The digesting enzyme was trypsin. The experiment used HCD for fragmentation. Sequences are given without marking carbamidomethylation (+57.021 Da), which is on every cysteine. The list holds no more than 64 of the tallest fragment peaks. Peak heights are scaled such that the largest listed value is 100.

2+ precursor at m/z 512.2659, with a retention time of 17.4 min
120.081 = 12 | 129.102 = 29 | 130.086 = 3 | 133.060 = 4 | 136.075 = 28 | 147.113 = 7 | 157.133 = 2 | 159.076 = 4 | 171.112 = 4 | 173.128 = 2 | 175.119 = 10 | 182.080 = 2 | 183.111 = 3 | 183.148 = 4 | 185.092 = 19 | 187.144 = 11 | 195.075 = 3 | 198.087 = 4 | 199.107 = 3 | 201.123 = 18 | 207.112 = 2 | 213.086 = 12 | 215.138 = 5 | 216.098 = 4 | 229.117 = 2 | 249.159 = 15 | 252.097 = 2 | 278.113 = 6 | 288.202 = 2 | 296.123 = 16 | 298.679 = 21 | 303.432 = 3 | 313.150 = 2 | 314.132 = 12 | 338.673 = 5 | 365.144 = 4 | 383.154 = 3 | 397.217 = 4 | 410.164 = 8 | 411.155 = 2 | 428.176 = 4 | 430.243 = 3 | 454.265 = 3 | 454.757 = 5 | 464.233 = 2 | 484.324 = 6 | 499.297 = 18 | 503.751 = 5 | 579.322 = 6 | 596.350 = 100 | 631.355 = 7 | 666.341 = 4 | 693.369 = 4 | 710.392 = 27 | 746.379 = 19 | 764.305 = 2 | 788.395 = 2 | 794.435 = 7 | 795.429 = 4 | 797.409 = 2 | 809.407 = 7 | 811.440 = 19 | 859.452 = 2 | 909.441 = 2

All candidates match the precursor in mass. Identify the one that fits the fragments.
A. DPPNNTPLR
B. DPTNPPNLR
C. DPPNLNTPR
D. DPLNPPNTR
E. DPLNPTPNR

Option B. Matches among the b and y ions: 5 for A, 10 for B, 4 for C, 4 for D and 4 for E.

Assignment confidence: high
Assigned peaks: {"171.112": "internal PT-28", "175.119": "y1", "185.092": "a2", "195.075": "b2-18", "198.087": "internal TN-18", "199.107": "internal PT", "213.086": "b2", "216.098": "internal TN", "288.202": "y2", "296.123": "b3-18", "298.679": "y5(2+)", "313.150": "internal PTN", "314.132": "b3", "397.217": "y7-18(2+)", "410.164": "b4-18", "411.155": "b4-17", "428.176": "b4", "499.297": "y4", "503.751": "precursor-17(2+)", "579.322": "y5-17", "596.350": "y5", "693.369": "y6-17", "710.392": "y6", "811.440": "y7"}